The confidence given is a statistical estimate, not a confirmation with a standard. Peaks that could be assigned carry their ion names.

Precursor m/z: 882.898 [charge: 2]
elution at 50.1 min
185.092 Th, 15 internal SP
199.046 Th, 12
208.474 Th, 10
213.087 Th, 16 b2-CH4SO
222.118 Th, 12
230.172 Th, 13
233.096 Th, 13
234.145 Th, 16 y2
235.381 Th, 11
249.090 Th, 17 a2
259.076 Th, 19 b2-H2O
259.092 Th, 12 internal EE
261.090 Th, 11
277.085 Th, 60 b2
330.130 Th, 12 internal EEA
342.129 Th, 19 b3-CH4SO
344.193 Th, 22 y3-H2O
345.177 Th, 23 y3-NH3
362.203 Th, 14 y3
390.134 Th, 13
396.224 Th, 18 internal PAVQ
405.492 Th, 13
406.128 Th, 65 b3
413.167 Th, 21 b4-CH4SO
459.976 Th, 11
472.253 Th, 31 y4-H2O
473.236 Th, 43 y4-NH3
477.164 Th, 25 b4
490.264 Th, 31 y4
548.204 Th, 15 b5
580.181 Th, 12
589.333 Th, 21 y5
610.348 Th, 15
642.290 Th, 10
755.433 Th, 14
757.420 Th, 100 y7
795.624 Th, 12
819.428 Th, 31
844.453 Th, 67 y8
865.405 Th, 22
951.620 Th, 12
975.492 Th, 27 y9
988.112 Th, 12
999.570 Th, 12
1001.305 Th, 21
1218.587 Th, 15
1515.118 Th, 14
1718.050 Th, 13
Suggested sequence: M(+15.99)EEAANQMSPAVQQSK
P(correct): 99%
Molecular formula: C70H117N21O28S2
Calculated monoisotopic mass: 1763.7818 Da
Backbone bonds with an ion: 11 of 15
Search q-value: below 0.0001
Protein: NADH-quinone oxidoreductase subunit C (ndhJ, Q8KEC1)
Protein positions: 1-16
Precursor neutral mass: 1763.781 Da
Residues the ladder does not order: M1-E2, N6-Q7, P10-A11, S15-K16

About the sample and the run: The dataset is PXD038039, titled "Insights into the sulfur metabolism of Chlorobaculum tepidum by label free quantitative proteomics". This one is from Chlorobaculum tepidum TLS. Conditions of this sample: material: whole cell lysate; time: 20 hours post incubation. For digestion, trypsin was used. Acquired with HCD fragmentation.